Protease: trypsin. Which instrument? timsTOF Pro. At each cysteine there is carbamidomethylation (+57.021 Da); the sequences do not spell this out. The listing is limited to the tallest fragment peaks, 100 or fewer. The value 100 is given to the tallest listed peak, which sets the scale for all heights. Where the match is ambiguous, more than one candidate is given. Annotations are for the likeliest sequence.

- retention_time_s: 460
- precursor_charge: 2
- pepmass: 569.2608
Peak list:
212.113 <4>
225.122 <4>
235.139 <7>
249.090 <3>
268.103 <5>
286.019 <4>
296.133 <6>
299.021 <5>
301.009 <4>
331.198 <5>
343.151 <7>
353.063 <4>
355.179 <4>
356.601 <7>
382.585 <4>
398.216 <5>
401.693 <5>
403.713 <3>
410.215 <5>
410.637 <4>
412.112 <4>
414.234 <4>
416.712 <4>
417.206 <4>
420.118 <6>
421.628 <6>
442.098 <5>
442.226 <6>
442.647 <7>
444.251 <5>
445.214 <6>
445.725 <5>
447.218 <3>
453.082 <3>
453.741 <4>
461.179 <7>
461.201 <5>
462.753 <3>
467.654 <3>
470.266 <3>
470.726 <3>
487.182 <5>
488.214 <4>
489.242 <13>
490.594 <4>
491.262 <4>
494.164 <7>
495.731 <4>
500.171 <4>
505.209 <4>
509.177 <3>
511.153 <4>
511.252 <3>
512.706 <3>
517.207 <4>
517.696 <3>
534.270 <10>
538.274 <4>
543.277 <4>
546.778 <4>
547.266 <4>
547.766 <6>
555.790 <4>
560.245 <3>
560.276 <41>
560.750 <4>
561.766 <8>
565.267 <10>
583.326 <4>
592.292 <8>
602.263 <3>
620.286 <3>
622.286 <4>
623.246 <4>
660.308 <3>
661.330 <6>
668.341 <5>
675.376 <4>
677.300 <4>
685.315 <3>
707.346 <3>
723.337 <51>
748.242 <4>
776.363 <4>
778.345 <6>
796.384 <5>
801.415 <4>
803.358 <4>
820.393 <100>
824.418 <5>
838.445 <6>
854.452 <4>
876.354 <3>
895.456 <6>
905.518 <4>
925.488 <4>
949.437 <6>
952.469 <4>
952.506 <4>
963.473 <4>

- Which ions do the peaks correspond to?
  y4 = 489.24, y5 = 560.28, y6 = 723.34, y7 = 820.39, y8 = 949.44, y7-NH3 = 803.36, y7-H2O²⁺ = 401.69, p-NH3²⁺ = 560.75, int(EPYA) = 461.20

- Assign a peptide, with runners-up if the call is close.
  TSEPYAENAR
Conf.: very high, 98%

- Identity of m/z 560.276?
  The peak at m/z 560.276 is assigned to y5, which represents the last 5 residues (AENAR), charge 1+.

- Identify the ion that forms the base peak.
  m/z 820.393 is identified as y7, representing the last 7 residues (PYAENAR), charge 1+.

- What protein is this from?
  Uncharacterized LOC116066419 (LOC116066419, A0A8D0CPY9, Sander lucioperca), residues 721 to 730.

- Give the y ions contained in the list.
  y4, y5, y6, y7 and y8.